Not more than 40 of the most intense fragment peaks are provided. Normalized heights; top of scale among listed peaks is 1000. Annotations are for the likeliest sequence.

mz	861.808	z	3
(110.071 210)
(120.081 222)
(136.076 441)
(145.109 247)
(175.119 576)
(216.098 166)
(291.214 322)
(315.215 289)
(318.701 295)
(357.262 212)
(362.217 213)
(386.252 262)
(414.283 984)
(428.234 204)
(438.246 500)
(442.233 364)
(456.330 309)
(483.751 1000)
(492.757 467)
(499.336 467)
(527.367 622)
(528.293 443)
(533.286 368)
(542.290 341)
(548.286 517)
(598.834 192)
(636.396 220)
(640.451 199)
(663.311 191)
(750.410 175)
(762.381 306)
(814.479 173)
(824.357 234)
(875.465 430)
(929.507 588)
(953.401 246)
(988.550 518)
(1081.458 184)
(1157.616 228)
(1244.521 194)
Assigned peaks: 110.071 is imm. H, 145.109 is whole tag, 175.119 is y1, 216.098 is int. TN, 318.701 is b4(2+), 362.217 is b5(2+), 386.252 is b2, 442.233 is b6(2+), 483.751 is b7-18(2+), 492.757 is b7(2+), 499.336 is b3, 533.286 is b8-18(2+), 542.290 is b8(2+), 548.286 is y4, 598.834 is b9(2+), 636.396 is b4, 663.311 is y5, 762.381 is y6, 875.465 is y7, 988.550 is y8
Possible identities:
* [iTRAQ4plex]-QLLHSC[Carbamidomethyl]TVIATNILLVDEIMR, 0.99
Molecular formula: C110[13C]3H195N30[15N]O33S2 | Explained intensity: 52% | Bond coverage: 14 of 20 | Protein: T-complex protein 1 subunit zeta (Cct6a, P80317) | Protein positions: 503-523 | Taxon: Mus musculus | Neutral mass: 2582.402 Da | Order not fixed by the main ion series: Q1-L2, A10-I13, E18-M20

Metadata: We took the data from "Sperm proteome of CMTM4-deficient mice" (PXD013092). The sample was taken from Mus musculus. Sample details: material: sperm; itraq mix: Cmtm4 knockout and wild type. Enzymatic digestion was performed using trypsin. Analysis was carried out on Q Exactive.